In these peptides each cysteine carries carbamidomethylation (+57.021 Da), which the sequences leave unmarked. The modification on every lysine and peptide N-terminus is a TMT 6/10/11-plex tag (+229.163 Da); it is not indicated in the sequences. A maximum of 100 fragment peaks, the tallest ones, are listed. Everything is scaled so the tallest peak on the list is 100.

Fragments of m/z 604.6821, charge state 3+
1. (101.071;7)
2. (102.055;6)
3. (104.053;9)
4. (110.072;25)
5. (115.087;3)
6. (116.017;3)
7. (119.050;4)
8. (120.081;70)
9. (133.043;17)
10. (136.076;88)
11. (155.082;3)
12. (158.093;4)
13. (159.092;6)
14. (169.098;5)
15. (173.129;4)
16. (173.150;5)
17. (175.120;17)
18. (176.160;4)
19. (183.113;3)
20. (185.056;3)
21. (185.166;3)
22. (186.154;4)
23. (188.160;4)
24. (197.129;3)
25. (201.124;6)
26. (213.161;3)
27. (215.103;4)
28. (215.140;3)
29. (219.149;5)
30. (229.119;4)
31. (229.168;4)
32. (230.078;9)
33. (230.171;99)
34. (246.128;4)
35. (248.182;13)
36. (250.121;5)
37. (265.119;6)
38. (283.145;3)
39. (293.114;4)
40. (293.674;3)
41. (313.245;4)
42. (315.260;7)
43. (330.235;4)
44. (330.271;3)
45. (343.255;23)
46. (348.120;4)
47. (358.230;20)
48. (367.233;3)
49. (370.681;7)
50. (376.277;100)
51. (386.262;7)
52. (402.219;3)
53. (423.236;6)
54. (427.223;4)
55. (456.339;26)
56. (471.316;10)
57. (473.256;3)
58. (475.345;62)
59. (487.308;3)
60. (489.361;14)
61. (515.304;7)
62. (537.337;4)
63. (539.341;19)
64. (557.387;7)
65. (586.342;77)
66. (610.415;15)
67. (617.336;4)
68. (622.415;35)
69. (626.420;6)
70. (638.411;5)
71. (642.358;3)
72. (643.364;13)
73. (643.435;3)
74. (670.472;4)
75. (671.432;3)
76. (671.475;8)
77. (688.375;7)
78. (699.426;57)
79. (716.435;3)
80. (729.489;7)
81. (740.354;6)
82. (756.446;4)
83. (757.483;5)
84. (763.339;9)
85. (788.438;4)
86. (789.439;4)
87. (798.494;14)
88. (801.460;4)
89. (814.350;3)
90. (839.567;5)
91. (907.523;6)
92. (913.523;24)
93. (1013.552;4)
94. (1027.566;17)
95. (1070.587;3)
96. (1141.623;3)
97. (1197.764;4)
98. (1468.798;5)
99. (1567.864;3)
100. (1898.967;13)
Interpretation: QIDLVDNYFVK - confident, 99%
Elemental formula: C79[13C]8H136N16[15N]2O23 | Precursor mass error: +0.5 ppm | Share of listed intensity explained: 59% | Source protein: E3 ubiquitin-protein ligase TRIM33 (TRIM33, Q9UPN9) | Location: 190-200 | Protein's organism: Homo sapiens | Precursor neutral mass: 1811.024 Da
Peak assignments: 101.07 [immonium Q], 120.08 [immonium F], 136.08 [immonium Y], 185.17 [internal LV-CO], 201.12 [internal ID-CO], 213.16 [internal LV], 215.10 [internal VD], 229.12 [internal ID], 230.08 [internal DN], 230.17 [intact tag], 330.24 [a1+], 358.23 [b1+], 376.28 [y1+], 471.32 [b2+], 475.35 [y2+], 586.34 [b3+], 622.42 [y3+], 671.43 [a4+], 699.43 [b4+], 798.49 [b5+], 913.52 [b6+], 1027.57 [b7+]

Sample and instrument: The biological source of the sample is Homo sapiens. Sample conditions: strain: iPSC line with NKX2-1 GFP and SFTPC tdTomato reporters; material: iPSC-derived alveolar epithelial type 2 cells; genotype: doxycycline-inducible KRAS G12D in AAVS1; extract: whole proteome; tmt mix: doxycycline vs vehicle. Protein cleavage by trypsin. The peptides were measured on Q Exactive HF-X. Where isotope peaks gave a fragment's charge, it was converted to its singly charged m/z.